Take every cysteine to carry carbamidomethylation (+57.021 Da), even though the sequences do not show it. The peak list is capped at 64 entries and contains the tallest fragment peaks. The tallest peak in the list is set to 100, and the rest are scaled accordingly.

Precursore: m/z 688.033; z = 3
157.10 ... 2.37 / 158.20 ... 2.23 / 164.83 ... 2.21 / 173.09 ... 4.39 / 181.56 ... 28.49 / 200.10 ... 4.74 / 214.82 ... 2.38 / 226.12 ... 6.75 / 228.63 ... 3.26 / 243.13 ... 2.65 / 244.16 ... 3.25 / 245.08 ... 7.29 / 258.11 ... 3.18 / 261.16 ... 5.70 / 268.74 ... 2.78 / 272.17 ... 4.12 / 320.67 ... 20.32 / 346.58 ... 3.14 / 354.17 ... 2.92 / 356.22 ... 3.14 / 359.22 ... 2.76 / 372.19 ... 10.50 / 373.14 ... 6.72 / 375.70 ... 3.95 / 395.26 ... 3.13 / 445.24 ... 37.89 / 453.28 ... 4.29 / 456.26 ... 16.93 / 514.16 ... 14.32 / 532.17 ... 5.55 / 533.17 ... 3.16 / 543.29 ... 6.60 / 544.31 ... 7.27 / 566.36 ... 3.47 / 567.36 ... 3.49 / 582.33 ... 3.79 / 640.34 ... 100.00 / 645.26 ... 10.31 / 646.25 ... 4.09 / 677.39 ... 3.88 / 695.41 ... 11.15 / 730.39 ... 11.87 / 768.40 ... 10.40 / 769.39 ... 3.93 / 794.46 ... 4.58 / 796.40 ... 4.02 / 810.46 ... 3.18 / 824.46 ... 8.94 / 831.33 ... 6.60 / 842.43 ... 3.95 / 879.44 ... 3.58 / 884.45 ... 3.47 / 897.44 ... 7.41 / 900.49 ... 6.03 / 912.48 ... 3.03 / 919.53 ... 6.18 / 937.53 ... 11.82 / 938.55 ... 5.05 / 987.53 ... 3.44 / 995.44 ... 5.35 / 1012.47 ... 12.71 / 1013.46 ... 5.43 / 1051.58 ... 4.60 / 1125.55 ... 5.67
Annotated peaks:
  272.17 y2
  456.26 y4
  228.63 y4 2+
  543.29 y5
  640.34 y6
  320.67 y6 2+
  768.40 y7
  897.44 y8
  1012.47 y9
  1125.55 y10
  173.09 b2
  372.19 b4
  582.33 b6
  695.41 b7
  824.46 b8
  937.53 b9
  375.70 y7-H2O 2+
  995.44 y9-NH3
  226.12 b3-H2O
  354.17 b4-H2O
  677.39 b7-H2O
  919.53 b9-H2O
  200.10 int. AQ
  245.08 int. DE
  258.11 int. EQ
  356.22 int. IIE
  373.14 int. DEQ
  566.36 int. PIIEI
Ranking:
1. ATAQPIIEILDEQPSPSPR (99%)
PTMs: none
Monoisotopic mass: 2061.0742 Da
Share of listed intensity explained: 57%
Backbone bonds with an ion: 13 of 18
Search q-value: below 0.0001
Taxon: Mus musculus
Observed mass: 2061.077 Da
Stretches of unproven order: A1-T2, A3-Q4, P5-I6, P16-S17, P18-R19

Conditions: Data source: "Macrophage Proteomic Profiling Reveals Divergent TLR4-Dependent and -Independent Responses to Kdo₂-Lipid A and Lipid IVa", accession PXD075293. Origin (species): Mus musculus. The sample: strain: immortalized bone-marrow-derived macrophages (iBMDM); material: cells; genotype: wild type; treatment: Pam3CSK4 priming then transfected Kdo2-lipid A (double stimulation); time: 6 h priming then 24 h transfection. Proteins were subjected to digestion with trypsin. The peptide ions were fragmented by HCD; the mass spectrometer was LTQ Orbitrap Elite.